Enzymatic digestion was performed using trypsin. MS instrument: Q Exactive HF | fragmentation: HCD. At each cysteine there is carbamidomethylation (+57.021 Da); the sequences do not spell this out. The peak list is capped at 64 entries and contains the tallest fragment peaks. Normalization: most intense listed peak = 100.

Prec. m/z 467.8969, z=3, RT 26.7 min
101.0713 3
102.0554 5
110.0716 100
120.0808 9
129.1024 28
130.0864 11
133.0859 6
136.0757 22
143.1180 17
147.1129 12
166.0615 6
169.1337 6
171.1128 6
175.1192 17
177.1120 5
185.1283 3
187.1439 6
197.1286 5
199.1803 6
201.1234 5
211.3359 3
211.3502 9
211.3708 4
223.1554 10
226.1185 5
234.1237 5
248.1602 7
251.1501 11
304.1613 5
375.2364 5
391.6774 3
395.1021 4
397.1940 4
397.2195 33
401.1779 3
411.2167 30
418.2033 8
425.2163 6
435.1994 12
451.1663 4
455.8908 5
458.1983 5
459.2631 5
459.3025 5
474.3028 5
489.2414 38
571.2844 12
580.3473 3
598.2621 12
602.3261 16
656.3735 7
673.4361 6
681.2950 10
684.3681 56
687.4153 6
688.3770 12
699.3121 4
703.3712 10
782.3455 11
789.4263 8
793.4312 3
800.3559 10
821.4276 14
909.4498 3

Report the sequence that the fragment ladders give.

The 3+ precursor at m/z 467.8969 corresponds to a neutral mass of 1400.669 Da.

y ladder from the C-terminus, baseline water + proton = 19.018:
y1 175.1192: +156.1014 = R
y2 304.1613: +129.0421 = E
y3 418.2033: +114.0420 = N
y4 489.2414: +71.0381 = A
y5 602.3261: +113.0847 = L/I
y6 703.3712: +101.0451 = T
From the last y ion to the intact peptide (MH+): 698.30 = a gap of unknown composition

b ions in order from the N-terminus, measured from a proton (1.007):
b? 435.1994: +434.1921 = a gap of unknown composition
b? 598.2621: +163.0627 = Y
b? 699.3121: +101.0500 = T
b? 800.3559: +101.0438 = T

Partial sequence: <434.1921>YTTLANER. L is written for L/I.

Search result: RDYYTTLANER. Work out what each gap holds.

- RDY: calculated 434.191, observed 434.1921
Its calculated mass is 1400.668 Da, and the precursor gives 1400.669.

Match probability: 99%
Assignments: 102.0554 E immonium, 136.0757 Y immonium, 175.1192 y_1, 304.1613 y_2, 391.6774 b_6-H2O++, 401.1779 y_3-NH3, 418.2033 y_3, 435.1994 b_3, 489.2414 y_4, 598.2621 b_4, 602.3261 y_5, 681.2950 b_5-H2O, 699.3121 b_5, 703.3712 y_6, 782.3455 b_6-H2O, 800.3559 b_6